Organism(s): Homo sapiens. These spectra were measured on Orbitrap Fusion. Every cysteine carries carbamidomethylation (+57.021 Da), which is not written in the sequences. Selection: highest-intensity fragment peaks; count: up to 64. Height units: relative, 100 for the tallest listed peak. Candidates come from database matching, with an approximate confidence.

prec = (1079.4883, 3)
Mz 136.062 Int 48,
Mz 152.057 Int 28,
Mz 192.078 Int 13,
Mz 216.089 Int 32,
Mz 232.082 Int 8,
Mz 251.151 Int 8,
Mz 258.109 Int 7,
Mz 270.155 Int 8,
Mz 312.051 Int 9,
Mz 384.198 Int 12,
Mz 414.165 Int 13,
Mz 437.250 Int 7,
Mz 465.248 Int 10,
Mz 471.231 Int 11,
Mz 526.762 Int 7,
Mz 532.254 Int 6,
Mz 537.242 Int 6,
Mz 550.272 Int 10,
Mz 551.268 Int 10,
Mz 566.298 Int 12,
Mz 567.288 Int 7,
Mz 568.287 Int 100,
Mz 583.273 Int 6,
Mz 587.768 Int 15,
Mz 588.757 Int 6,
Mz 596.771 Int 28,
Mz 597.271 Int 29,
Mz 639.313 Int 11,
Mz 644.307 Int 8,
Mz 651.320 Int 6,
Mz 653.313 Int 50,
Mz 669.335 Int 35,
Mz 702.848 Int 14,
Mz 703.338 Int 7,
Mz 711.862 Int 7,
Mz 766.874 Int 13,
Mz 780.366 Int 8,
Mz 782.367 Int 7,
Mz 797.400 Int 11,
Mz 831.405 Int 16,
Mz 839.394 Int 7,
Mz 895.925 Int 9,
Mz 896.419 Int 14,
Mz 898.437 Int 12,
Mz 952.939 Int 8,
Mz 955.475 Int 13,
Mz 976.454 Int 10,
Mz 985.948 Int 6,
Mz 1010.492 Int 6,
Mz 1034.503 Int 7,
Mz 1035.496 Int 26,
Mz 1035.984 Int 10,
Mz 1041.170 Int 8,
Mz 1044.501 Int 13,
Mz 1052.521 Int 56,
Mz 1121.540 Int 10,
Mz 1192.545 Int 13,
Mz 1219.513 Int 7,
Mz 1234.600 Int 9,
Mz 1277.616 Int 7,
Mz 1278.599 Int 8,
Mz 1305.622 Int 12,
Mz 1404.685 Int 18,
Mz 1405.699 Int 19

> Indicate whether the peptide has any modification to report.
Yes, as follows: phosphorylation on S19 and a heavy SILAC label on K29.

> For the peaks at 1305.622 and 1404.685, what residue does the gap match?
Subtraction gives 99.063, which matches the residue mass of valine (V) (99.068).

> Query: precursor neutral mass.
3235.443 Da = 3 × (m/z − 1.00728).

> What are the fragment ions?
y2+ +DK[Label:13C(6)15N(2)] = 270.155; y3+ +N = 384.198; y4+ +S = 471.231; y5+ +P = 568.287; y6+ +T = 669.335; y7+ +Q = 797.400; y8+ +T = 898.437; y9+ +G = 955.475; y10+ +P = 1052.521; y10++ = 526.762; y11+ +S[Phospho] = 1219.513; b4+ = 465.248; b5+ +T = 566.298; b8+ +SGE = 839.394; b9+ +H = 976.454; b10++ +S = 532.254; b11+ +E = 1192.545; b11++ = 596.771; b12+ +L = 1305.622; b13+ +V = 1404.685; b13++ = 702.848; b14++ +Q = 766.874; b15++ +E = 831.405; b16++ +E = 895.925; b17++ +N = 952.939; y5-H2O+ = 550.272; y5-NH3+ = 551.268; y6-H2O+ = 651.320; y7-NH3+ = 780.366; y10-H2O+ = 1034.503; y10-NH3+ = 1035.496; y11-H3PO4+ = 1121.540; y12-H3PO4+ = 1234.600; b11-H2O++ = 587.768; b12-H2O++ = 644.307; a4+ = 437.250; a12+ = 1277.616; LH internal = 251.151; QE internal = 258.109; PSND internal = 414.165; b11++ isotope = 597.271; b13++ isotope = 703.338; b16++ isotope = 896.419; a12+ isotope = 1278.599; b13+ isotope = 1405.699

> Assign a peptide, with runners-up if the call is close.
VDLHTSGEHSELVQEENLS[Phospho]PGTQTPSNDK[Label:13C(6)15N(2)]
Chance of being right: 0.99

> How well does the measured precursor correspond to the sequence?
The error is +1.0 ppm, given a calculated m/z of 1079.4872.